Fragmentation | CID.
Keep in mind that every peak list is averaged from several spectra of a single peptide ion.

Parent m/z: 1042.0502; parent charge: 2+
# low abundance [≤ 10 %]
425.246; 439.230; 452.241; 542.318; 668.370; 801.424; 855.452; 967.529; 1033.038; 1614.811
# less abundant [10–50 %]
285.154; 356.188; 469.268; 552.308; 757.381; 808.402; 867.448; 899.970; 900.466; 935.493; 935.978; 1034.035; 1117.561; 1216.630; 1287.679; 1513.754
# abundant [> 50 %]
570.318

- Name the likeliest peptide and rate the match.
  NVAALTPEAVSTQTGAFLHR
Confidence: firm, 99%

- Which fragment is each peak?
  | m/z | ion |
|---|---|
| 425.25 | y3 |
| 801.42 | y7 |
| 1117.56 | y10 |
| 1216.63 | y11 |
| 1287.68 | y12 |
| 1513.75 | y14 |
| 757.38 | y14(2+) |
| 1614.81 | y15 |
| 899.97 | y17(2+) |
| 935.49 | y18(2+) |
| 285.15 | b3 |
| 356.19 | b4 |
| 469.27 | b5 |
| 570.32 | b6 |
| 867.45 | b9 |
| 855.45 | y16-H2O(2+) |
| 452.24 | b5-NH3 |
| 552.31 | b6-H2O |
| 542.32 | a6 |
| 1033.04 | prec-H2O(2+) |
| 900.47 | y17(2+)+i |

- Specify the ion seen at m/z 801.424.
  At m/z 801.424: y7, corresponding to the last 7 residues (TGAFLHR), charge 1+.

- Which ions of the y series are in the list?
  y3, y7, y10, y11, y12, y14, y15, y17 and y18.

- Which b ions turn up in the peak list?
  b3, b4, b5, b6 and b9.